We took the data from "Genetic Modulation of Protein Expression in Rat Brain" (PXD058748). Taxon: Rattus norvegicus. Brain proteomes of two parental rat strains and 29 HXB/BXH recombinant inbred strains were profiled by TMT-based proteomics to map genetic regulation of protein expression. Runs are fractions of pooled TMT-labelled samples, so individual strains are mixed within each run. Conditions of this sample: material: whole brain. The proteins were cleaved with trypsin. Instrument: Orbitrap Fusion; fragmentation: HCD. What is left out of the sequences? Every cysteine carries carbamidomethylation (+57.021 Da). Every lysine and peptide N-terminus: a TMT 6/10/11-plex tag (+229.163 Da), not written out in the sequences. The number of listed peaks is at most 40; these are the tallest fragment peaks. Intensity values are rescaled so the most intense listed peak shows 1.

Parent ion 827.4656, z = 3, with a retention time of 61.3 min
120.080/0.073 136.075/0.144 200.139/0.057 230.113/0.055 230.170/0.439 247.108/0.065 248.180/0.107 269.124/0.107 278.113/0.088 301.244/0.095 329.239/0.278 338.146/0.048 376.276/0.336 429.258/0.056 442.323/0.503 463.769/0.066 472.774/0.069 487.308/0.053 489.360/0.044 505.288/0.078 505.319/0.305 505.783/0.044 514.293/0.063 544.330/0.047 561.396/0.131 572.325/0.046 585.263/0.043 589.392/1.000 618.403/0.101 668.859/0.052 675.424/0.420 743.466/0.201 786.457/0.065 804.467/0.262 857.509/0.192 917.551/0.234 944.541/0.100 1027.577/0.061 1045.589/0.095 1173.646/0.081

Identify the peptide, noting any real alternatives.
VLFPGNSTQYNILEGLEK
Chance of being right: 99%

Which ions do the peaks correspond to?
immonium F (120.080), immonium Y (136.075), int TQ (230.113), whole tag (230.170), int PGN (269.124), int YN (278.113), a1 (301.244), b1 (329.239), y1 (376.276), b2 (442.323), y2-H2O (487.308), y2 (505.319), a3 (561.396), int PGNSTQ (585.263), b3 (589.392), y3 (618.403), y4 (675.424), b5 (743.466), y5-H2O (786.457), y5 (804.467), b6 (857.509), y6 (917.551), b7 (944.541), b8-H2O (1027.577), b8 (1045.589), b9 (1173.646)